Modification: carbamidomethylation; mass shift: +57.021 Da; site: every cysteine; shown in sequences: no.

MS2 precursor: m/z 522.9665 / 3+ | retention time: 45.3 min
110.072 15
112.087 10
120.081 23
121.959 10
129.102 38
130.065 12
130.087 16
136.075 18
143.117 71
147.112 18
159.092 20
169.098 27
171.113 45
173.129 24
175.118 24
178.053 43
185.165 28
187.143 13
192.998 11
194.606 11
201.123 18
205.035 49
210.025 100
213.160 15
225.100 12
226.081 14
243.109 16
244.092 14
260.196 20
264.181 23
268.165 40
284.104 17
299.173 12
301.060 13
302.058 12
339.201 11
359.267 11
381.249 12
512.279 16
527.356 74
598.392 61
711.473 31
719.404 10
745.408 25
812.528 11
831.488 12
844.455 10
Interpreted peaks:
m/z 129.10: y1-H2O
m/z 130.09: y1-NH3
m/z 143.12: a2
m/z 147.11: y1
m/z 171.11: b2
m/z 260.20: y2
m/z 264.18: y5^2
m/z 268.17: internal PAV
m/z 299.17: b3
m/z 339.20: internal APAV
m/z 359.27: y3
m/z 381.25: internal PAVI
m/z 512.28: b5
m/z 527.36: y5
m/z 598.39: y6
m/z 711.47: y7
m/z 812.53: y8
Proposed peptide: AVQNVNETIAPAVIK, very high, 99%
Chemical formula: C69H119N19O22
Error: -0.0 ppm
Share of listed intensity explained: 45%
Protein: Enolase (ASPBRDRAFT_129036, A0A1L9UGE4)
Protein's organism: Aspergillus brasiliensis

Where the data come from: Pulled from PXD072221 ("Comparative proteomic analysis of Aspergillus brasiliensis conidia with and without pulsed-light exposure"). Organism(s): Aspergillus brasiliensis CBS 101740. Recorded for this sample: strain: CBS 101740; material: conidia; treatment: pulsed light; dose: 1.24 J/cm2. Proteolysis was carried out with trypsin. MS used: Q Exactive HF.